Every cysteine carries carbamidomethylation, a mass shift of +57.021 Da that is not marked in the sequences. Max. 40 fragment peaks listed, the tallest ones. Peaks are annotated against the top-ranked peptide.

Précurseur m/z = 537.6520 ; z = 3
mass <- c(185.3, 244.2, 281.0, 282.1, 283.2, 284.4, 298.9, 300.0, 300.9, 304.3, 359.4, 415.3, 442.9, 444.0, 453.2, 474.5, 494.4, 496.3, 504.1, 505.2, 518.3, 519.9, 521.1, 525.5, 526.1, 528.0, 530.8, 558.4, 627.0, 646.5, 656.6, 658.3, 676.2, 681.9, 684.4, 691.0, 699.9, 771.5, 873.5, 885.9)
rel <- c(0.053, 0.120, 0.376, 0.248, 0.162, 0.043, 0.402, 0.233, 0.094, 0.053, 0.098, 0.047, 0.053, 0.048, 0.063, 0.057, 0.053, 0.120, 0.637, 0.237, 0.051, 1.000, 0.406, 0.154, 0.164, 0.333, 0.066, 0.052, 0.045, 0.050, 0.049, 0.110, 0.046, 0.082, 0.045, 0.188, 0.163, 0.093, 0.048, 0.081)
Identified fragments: 244.2 (y_2 +PK), 359.4 (y_3 +D), 646.5 (y_6 +SSL), 453.2 (y_9++ +ATS), 558.4 (y_11++ +PL), 699.9 (y_14++ +AVI), 496.3 (b_5), 627.0 (b_13++), 684.4 (b_14++ +D), 691.0 (y_14-H2O++), 474.5 (b_10-H2O++), 185.3 (a_2)
Top hit: IVAVIPLATSSSLDPK
Confidence: good
Modifications: none | Chemical formula: C73H127N17O23 | Calculated monoisotopic mass: 1609.9291 Da | Precursor mass error: +3.2 ppm | Explained intensity: 16% | Backbone bonds with an ion: 6 of 15 | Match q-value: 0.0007 | Source protein: Autophagy-related protein 27 (M408DRAFT_327659, A0A0C3B3P5) | Protein's organism: Serendipita vermifera | Measured neutral mass: 1609.934 Da | Residues whose order the peaks leave open: I1-V2, A3-I5, P6-L7, A8-S10, S11-L13, P15-K16

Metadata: The sample originates from Serendipita vermifera MAFF 305830. The sample: method: 2D LC-MS/MS, LTQ Orbitrap. The digest was prepared with trypsin. Low-resolution MS/MS; allow 0.5 m/z on fragment masses.